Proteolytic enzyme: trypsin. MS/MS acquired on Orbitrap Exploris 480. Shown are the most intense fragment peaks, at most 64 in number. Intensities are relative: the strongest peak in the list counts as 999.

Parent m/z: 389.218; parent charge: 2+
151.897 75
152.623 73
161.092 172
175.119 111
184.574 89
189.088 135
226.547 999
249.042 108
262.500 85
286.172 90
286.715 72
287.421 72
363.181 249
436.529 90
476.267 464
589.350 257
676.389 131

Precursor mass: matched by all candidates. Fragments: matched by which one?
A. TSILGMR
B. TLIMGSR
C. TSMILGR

A, i.e. TSILGMR. Matches among the b and y ions: 6 for A, 2 for B and 4 for C.

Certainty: 99%
Assigned peaks:
ion	m/z
y1	175.119
y3	363.181
y4	476.267
y5	589.350
y6	676.389
b2	189.088
a2	161.092